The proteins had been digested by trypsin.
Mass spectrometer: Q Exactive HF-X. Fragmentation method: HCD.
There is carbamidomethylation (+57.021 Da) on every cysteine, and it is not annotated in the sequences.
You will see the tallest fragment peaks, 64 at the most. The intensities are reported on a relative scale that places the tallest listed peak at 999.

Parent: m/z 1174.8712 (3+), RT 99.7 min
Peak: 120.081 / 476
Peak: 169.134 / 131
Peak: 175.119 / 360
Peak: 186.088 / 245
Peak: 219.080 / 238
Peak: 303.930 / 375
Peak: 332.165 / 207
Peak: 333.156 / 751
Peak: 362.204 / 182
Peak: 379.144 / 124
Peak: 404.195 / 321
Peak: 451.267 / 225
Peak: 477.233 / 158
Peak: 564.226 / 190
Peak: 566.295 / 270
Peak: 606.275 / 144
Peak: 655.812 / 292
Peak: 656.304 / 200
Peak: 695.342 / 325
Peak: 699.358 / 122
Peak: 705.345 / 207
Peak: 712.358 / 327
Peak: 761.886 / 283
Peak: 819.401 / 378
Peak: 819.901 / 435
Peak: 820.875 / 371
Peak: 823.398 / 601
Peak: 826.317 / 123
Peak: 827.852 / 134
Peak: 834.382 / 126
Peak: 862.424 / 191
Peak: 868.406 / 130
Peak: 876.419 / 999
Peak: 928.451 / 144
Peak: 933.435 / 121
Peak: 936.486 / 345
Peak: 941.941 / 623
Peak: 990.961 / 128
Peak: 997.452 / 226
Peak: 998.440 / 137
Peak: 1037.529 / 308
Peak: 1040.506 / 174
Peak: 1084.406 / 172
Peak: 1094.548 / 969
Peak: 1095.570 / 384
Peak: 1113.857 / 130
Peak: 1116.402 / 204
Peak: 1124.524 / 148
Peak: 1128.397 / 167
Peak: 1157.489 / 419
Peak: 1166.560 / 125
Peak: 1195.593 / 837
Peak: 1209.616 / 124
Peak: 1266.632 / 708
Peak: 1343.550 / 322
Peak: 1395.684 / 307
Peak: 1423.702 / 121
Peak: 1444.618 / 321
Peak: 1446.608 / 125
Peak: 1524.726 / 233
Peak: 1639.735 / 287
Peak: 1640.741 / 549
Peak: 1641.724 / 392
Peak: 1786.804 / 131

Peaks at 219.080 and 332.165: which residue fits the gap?
Measured gap 113.085 versus residue mass 113.084: a match to leucine or isoleucine (L/I).

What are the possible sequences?
SMLLNYQHHWIVDNMPVTWCYEVEDSQK
Match confidence: firm

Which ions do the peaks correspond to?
{"b2": 219.080, "b3": 332.165, "y3": 362.204, "y4": 477.233, "y5": 606.275, "b10^2+": 655.812, "y6": 705.345, "b11^2+": 712.358, "b12^2+": 761.886, "b13^2+": 819.401, "b13^2+ 13C": 819.901, "y13^2+": 820.875, "y7": 834.382, "b14^2+": 876.419, "b15-NH3^2+": 933.435, "b15^2+": 941.941, "y8": 997.452, "b9": 1124.524, "y9": 1157.489, "y10": 1343.550, "b11": 1423.702, "y11": 1444.618, "y13": 1640.741}
Likely also present: NAFACFDEEATGTIQEDYLR/2 at m/z 1175.52, with y1 175.119, b2 186.088, b3 333.156, b4 404.195, y3 451.267, b5 564.226, y4 566.295, y5 695.342, y6 823.398, b7 826.317, y7 936.486, y8 1037.529, b9 1084.406, y9 1094.548, y10 1195.593, y11 1266.632, y12 1395.684, y13 1524.726